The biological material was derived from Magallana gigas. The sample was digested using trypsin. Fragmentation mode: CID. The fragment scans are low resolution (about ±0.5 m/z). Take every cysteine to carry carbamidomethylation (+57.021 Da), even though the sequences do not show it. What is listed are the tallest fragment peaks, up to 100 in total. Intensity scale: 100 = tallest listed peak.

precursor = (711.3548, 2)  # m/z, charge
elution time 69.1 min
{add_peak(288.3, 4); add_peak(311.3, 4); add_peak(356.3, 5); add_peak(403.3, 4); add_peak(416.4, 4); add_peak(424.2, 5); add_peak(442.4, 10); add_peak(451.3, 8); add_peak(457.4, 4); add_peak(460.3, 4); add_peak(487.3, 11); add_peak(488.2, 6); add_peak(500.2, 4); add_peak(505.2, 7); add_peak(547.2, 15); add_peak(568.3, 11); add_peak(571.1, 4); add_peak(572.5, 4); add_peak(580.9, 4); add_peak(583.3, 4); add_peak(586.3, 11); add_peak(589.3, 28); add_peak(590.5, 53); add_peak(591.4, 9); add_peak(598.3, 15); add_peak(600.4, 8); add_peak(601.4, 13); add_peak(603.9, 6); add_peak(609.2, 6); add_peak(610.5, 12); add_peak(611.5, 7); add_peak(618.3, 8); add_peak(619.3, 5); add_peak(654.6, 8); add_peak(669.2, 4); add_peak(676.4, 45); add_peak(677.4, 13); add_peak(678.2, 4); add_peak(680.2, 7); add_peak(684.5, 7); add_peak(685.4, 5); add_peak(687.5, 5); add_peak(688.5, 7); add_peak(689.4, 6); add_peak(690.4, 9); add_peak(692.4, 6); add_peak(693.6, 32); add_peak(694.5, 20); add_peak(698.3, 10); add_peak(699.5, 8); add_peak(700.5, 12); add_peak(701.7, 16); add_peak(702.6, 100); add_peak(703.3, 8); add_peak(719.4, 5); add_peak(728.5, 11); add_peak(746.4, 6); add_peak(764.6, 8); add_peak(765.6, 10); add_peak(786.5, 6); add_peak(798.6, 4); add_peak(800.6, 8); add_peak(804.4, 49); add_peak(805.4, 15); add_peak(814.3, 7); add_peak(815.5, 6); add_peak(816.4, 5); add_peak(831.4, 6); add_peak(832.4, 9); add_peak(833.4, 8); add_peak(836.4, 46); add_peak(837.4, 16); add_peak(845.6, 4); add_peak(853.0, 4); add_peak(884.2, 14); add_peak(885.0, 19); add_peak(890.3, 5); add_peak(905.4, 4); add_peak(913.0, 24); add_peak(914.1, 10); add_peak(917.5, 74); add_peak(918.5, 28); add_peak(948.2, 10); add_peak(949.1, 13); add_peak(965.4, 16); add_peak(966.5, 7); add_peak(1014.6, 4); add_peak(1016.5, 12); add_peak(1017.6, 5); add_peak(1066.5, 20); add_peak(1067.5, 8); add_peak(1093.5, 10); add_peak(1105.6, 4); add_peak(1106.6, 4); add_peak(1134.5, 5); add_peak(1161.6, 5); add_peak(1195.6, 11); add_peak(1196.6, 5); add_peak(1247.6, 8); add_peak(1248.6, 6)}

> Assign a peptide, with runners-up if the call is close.
FGNSVLSQGEIDR
Reliability: 98%
Other candidates: none close

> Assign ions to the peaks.
mz,ion
403.3,y3
589.3,y5
804.4,y7
917.5,y8
1016.5,y9
505.2,b5
618.3,b6
890.3,b9
1247.6,b12
786.5,y7-H2O
487.3,b5-H2O
601.4,b6-NH3
687.5,b7-H2O
600.4,b6-H2O or y11-H2O++
702.6,parent-H2O++
805.4,y7 isotope
918.5,y8 isotope
1017.6,y9 isotope
1248.6,b12 isotope

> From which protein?
DZIP3-like HEPN domain-containing protein (A0A8W8JX10), residues 529 to 541.

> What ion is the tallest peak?
m/z 702.6 represents parent-H2O++, namely the whole peptide after loss of water.